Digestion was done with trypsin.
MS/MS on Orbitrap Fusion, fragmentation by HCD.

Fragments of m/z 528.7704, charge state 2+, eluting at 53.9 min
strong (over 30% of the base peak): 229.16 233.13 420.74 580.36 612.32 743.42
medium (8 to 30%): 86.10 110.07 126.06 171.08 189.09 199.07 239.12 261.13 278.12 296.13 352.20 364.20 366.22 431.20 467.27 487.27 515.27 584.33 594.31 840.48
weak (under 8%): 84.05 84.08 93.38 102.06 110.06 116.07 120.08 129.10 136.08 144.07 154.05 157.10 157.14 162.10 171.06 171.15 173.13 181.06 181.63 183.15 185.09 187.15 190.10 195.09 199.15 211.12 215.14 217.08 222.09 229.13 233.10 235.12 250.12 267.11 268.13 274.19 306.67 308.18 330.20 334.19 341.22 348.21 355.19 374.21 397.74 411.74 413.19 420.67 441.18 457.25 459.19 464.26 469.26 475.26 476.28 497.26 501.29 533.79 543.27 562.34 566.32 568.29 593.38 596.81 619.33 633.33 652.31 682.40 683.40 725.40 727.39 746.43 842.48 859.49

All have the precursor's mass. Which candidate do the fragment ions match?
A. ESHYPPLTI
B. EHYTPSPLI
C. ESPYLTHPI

Answer: C, ESPYLTHPI.

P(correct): 99%
Explained peaks:
mz,ion
229.16,y_2
366.22,y_3
467.27,y_4
580.36,y_5
743.42,y_6
840.48,y_7
420.74,y_7 2+
464.26,y_8 2+
217.08,b_2
348.21,y_3-H2O
562.34,y_5-H2O
411.74,y_7-H2O 2+
199.07,b_2-H2O
296.13,b_3-H2O
459.19,b_4-H2O
102.06,a_1
189.09,a_2
157.10,int. SP-CO
185.09,int. SP
187.15,int. LT-CO
211.12,int. TH-CO
215.14,int. LT
233.13,int. PY-CO
235.12,int. HP
239.12,int. TH
261.13,int. PY
334.19,int. LTH-H2O
352.20,int. LTH
374.21,int. PYL
475.26,int. PYLT
515.27,int. YLTH
612.32,int. PYLTH
84.05,immonium E-H2O
86.10,immonium L/I
110.07,immonium H
136.08,immonium Y